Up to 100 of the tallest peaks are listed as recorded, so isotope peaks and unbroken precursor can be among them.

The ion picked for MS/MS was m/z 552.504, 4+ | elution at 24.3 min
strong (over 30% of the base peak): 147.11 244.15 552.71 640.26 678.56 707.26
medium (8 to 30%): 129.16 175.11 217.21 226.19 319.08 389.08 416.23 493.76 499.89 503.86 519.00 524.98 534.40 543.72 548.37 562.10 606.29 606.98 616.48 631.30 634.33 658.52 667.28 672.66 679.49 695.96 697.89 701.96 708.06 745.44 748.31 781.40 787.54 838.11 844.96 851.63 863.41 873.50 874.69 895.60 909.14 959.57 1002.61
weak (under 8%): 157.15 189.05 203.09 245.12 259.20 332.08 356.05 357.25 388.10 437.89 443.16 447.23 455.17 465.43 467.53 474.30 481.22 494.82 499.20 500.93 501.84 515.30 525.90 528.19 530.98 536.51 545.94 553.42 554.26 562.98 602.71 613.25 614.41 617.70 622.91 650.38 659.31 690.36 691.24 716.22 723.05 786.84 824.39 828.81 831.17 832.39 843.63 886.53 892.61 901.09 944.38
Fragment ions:
- 147.11: y(1)
- 244.15: y(2)
- 616.48: y(5)
- 745.44: y(6)
- 873.50: y(7)
- 493.76: y(8)++
- 622.91: y(10)++
- 658.52: y(11)++
- 851.63: y(14)++
- 959.57: y(16)++
- 640.26: y(16)+++
- 678.56: y(17)+++
- 707.26: y(18)+++
- 175.11: b(2)
- 129.16: y(1)-H2O
- 226.19: y(2)-H2O
- 909.14: y(15)++ or b(16)-H2O++
- 548.37: p-H2O++++
- 874.69: y(7) isotope
Assignment: SSDTDEEKAEEIQESREPK
Confidence in the match: 99%
Modified residues: none
Chemical formula: C88H143N25O41
Calculated monoisotopic mass: 2205.9873 Da
Cleavages seen: 12 of 18
From protein: Photosystem reaction center subunit H (BK022_23265, A0A1S1P1D8)
Protein's organism: Methylorubrum extorquens
Stretches of unproven order: T4-D5, E6-K8, S15-E17

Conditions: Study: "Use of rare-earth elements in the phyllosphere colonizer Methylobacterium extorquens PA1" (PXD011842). The sample originates from Methylorubrum extorquens PA1. The study examines how rare-earth elements such as La3+ regulate methanol dehydrogenases and other proteins in the phyllosphere bacterium Methylobacterium extorquens PA1. Proteomes of bacteria recovered from Arabidopsis thaliana leaves (in planta) were compared with those of bacteria grown on plates, and La3+-regulated proteins were identified in defined media. The sample: strain: PA1; material: bacterial cells; setting: in planta (Arabidopsis thaliana phyllosphere). Peptides were generated by digestion with trypsin. For these measurements the instrument was Orbitrap Fusion and fragmentation was done by HCD. Fragments were measured at unit resolution, so match them within 0.5 m/z.